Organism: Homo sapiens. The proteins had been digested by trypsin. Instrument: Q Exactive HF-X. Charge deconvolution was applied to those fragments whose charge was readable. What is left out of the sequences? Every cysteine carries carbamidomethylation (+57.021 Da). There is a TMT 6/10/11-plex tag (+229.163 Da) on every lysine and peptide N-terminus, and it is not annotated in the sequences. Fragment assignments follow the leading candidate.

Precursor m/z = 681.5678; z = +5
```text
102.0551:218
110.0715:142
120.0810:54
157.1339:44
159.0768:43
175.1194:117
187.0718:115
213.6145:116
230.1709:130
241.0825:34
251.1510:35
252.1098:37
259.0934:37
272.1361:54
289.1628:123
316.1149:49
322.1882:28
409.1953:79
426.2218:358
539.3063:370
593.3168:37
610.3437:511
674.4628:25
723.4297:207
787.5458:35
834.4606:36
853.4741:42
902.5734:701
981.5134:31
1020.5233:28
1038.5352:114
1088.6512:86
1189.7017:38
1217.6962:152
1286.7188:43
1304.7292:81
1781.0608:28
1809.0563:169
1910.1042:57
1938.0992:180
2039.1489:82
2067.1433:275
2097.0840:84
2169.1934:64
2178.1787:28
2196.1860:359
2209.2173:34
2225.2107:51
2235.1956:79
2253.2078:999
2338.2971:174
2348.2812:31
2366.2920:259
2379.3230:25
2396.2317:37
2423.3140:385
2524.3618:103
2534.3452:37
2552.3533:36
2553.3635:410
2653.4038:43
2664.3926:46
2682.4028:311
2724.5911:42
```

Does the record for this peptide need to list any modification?
No modification to report.

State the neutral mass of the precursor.
3402.803 Da; that is (m/z − 1.00728) times 5.

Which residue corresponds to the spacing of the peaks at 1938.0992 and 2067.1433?
Peak-to-peak difference 129.0441; matches glutamate (E), residue mass 129.0426.

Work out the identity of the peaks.
y1 at 175.1194, y2 at 289.1628, y3 at 426.2218, y3 2+ at 213.6145, y4 at 539.3063, y5 at 610.3437, y6 at 723.4297, y8 at 981.5134, y9 at 1038.5352, b2 at 674.4628, b3 at 787.5458, b4 at 902.5734, b5 at 1088.6512, b6 at 1217.6962, b7 at 1304.7292, b9 at 1809.0563, b10 at 1938.0992, b11 at 2067.1433, b12 at 2196.1860, b13 at 2253.2078, b14 at 2366.2920, b15 at 2423.3140, b16 at 2552.3533, y2-NH3 at 272.1361, y3-NH3 at 409.1953, y5-NH3 at 593.3168, y7-H2O at 834.4606, y9-H2O at 1020.5233, b7-H2O at 1286.7188, b12-H2O at 2178.1787, b13-H2O at 2235.1956, b14-H2O at 2348.2812, b16-H2O at 2534.3452, b17-NH3 at 2664.3926, a6 at 1189.7017, a9 at 1781.0608, a10 at 1910.1042, a11 at 2039.1489, a13 at 2225.2107, a14 at 2338.2971, a16 at 2524.3618, internal EG-CO at 159.0768, internal EG at 187.0718, internal EE-H2O at 241.0825, internal IH at 251.1510, internal HN at 252.1098, internal EE at 259.0934, internal EEG at 316.1149, internal AIH at 322.1882, immonium E at 102.0551, immonium H at 110.0715, immonium F at 120.0810, whole tag at 230.1709

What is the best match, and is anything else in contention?
SKLDWESFKEEEGIGEELAIHNR
Assignment confidence: secure
Runners-up: none

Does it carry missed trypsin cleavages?
The sequence shows 2: after K2 and K9.

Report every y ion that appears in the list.
y1, y2, y3, y4, y5, y6, y8 and y9.